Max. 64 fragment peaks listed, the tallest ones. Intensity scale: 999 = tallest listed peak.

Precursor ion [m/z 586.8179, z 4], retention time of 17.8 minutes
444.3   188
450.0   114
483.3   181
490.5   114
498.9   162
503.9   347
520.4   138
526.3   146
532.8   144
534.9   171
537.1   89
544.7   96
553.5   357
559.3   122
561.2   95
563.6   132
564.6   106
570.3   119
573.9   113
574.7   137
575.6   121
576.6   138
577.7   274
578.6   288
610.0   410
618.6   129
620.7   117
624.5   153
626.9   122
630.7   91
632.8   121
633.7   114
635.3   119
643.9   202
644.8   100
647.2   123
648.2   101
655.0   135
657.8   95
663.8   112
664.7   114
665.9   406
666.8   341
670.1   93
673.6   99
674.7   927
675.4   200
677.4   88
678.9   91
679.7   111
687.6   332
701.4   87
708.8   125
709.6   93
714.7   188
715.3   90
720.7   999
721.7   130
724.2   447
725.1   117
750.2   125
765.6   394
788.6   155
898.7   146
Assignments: 503.9 [y8++], 553.5 [y9++ +V], 610.0 [y10++ +I], 674.7 [y11++ +E], 724.2 [y12++ +V], 788.6 [y13++ +E], 687.6 [y17+++], 720.7 [y18+++ +V], 670.1 [b12++]
Candidates, best first: {"GQVKLNEEVEIVGYREEPKK": "very strong, 99%"}
PTMs: none; Bonds covered: 8 of 19; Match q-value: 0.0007; From protein: Elongation factor Tu (tuf, Q4A9G1); Neutral mass: 2343.242 Da; Residues the ladder does not order: G1-Q2, K4-E7, G13-K20

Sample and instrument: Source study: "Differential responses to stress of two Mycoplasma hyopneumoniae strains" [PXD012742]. Species listed for the study: Mesomycoplasma hyopneumoniae J and Mesomycoplasma hyopneumoniae 7448. The study compares proteome responses to heat and oxidative stress between a pathogenic (7448) and a non-pathogenic (J) strain of Mycoplasma hyopneumoniae. Cultures of each strain were grown under control or stress conditions, with biological replicates each analysed twice by LC-MS/MS. Conditions of this sample: strain: 7448; treatment: control (no stress). Proteolysis: trypsin. Acquired on LTQ Orbitrap Elite with CID. Fragments were measured at unit resolution, so match them within 0.5 m/z.